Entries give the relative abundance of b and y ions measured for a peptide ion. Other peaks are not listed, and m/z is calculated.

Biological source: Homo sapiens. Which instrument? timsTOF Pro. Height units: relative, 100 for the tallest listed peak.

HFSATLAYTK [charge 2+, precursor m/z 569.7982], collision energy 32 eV
248.160 [69] [y2] | 285.135 [72] [b2] | 372.167 [40] [b3] | 411.224 [35] [y3] | 482.261 [100] [y4]
544.251 [35] [b5] | 595.345 [39] [y5] | 657.336 [44] [b6] | 696.393 [46] [y6] | 728.373 [57] [b7]
767.430 [38] [y7] | 854.462 [97] [y8] | 891.436 [21] [b8] | 992.484 [26] [b9] | 1001.530 [26] [y9]

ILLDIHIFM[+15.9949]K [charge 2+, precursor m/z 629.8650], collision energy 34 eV
227.175 [100] [b2] | 294.148 [35] [y2] | 441.217 [58] [y3] | 455.286 [59] [b4] | 554.301 [45] [y4]
691.360 [56] [y5] | 705.429 [57] [b6] | 804.444 [50] [y6] | 818.513 [50] [b7] | 919.471 [91] [y7]
965.582 [26] [b8] | 1032.555 [58] [y8] | 1145.639 [60] [y9]

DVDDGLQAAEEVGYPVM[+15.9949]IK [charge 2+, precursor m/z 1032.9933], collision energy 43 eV
260.197 [65] [y2] | 330.130 [64] [b3] | 407.232 [45] [y3] | 445.157 [32] [b4] | 502.178 [68] [b5]
506.301 [8] [y4] | 603.353 [100] [y5] | 615.262 [47] [b6] | 743.321 [30] [b7] | 766.417 [39] [y6]
814.358 [36] [b8] | 823.438 [24] [y7] | 885.395 [46] [b9] | 922.507 [49] [y8] | 1014.437 [49] [b10]
1051.549 [36] [y9] | 1180.592 [32] [y10] | 1242.548 [16] [b12] | 1251.629 [34] [y11] | 1322.666 [16] [y12]
1450.725 [39] [y13] | 1462.633 [7] [b14]

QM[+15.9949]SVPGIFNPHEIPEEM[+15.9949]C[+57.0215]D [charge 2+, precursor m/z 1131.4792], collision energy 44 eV
441.111 [27] [y3] | 462.202 [100] [b4] | 570.153 [16] [y4] | 616.276 [39] [b6] | 699.196 [34] [y5]
729.360 [30] [b7] | 796.249 [61] [y6] | 876.428 [36] [b8] | 909.333 [30] [y7] | 990.471 [28] [b9]
1038.375 [31] [y8] | 1224.583 [41] [b11] | 1272.487 [27] [y10] | 1386.530 [36] [y11] | 1533.599 [15] [y12]
1703.704 [8] [y14]

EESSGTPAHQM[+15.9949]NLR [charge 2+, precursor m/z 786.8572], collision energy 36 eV
259.092 [55] [b2] | 288.203 [68] [y2] | 402.246 [89] [y3] | 490.178 [36] [b5] | 549.281 [100] [y4]
591.226 [59] [b6] | 677.340 [63] [y5] | 814.399 [14] [y6] | 896.374 [51] [b9] | 982.489 [16] [y8]
1024.433 [13] [b10] | 1285.511 [75] [b12]

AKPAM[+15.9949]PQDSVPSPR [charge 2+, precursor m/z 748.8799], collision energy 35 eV
368.229 [19] [b4] | 456.257 [54] [y4] | 515.265 [72] [b5] | 555.325 [42] [y5] | 612.317 [39] [b6]
642.357 [49] [y6] | 740.376 [65] [b7] | 757.384 [7] [y7] | 855.403 [31] [b8] | 885.442 [24] [y8]
982.495 [100] [y9] | 1041.503 [34] [b10] | 1129.531 [43] [y10] | 1200.568 [31] [y11] | 1225.588 [19] [b12]
1297.620 [36] [y12]